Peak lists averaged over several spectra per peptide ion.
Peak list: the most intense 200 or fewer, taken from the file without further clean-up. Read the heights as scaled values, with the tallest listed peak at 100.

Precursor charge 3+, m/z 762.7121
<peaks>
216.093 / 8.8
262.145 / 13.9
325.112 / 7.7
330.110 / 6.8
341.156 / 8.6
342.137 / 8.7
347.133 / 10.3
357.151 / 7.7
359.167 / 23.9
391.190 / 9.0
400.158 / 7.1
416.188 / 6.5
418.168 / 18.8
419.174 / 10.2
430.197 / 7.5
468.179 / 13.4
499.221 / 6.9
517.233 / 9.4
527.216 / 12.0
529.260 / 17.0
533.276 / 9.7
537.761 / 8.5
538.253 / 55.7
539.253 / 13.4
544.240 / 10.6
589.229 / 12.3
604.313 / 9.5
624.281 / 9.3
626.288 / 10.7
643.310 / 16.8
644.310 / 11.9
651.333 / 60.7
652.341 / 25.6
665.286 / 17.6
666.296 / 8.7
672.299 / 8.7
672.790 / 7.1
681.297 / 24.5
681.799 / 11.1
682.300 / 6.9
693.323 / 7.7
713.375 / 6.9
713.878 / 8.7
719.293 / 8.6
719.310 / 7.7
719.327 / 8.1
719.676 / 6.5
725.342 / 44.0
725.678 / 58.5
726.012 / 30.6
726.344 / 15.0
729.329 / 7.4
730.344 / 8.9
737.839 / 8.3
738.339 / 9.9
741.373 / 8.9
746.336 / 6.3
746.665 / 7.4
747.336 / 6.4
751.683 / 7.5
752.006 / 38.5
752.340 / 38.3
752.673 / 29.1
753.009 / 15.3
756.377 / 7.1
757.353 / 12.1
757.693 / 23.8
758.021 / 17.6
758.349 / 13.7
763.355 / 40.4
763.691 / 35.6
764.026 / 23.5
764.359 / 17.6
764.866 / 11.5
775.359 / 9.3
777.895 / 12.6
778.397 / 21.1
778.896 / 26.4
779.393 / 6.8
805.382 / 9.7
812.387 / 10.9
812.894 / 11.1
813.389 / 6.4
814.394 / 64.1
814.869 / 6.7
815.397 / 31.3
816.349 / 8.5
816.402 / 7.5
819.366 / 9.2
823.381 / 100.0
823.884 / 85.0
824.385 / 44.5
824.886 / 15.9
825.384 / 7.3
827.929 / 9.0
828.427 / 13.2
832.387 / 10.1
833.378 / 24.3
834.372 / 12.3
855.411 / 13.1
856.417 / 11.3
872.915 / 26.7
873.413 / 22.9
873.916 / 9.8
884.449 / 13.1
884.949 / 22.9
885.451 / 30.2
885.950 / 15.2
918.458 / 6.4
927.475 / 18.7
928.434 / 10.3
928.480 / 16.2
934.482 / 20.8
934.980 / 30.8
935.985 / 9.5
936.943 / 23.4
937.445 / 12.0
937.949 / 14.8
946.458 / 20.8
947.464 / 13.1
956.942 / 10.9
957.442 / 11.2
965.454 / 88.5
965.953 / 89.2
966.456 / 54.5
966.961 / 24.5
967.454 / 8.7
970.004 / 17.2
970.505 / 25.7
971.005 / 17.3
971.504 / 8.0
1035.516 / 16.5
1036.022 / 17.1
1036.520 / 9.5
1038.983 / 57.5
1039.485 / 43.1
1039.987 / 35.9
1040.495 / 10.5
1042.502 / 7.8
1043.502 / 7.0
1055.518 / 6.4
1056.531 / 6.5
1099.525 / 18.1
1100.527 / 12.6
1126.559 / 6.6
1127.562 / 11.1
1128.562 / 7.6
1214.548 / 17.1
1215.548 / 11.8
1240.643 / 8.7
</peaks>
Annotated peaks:
y18^2 934.980
y17^2 885.451
y15^2 M+1 778.896
y19^2 970.505
b16-17^2 833.378
y15^2 778.397
b4 418.168
y19^2 M+1 971.005
y17^2 M+1 885.950
y16^2 M+1 828.427
y11 1127.562
b3 347.133
b4 M+1 419.174
y5 533.276
y6 604.313
b5 517.233
y16^2 827.929
y7 741.373
b2 216.093
y14^2 713.878
y12 1240.643
y19^2 M+2 971.504
y11 M+1 1128.562
b4-18 400.158
b5-18 499.221
b3-17 330.110
y15^2 M+2 779.393
y10 1056.531
Candidates, best first: {"NTMAVN(deam)VESVIASIN(deam)HAGAVMR": "95%"}
PTMs: deamidation on N6 and deamidation on N15
Chemical formula: C95H160N28O33S2
Share of listed intensity explained: 14%
Cleavages seen: 13 of 21

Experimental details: The sample is from Zea mays. Fragment ions were generated by CID.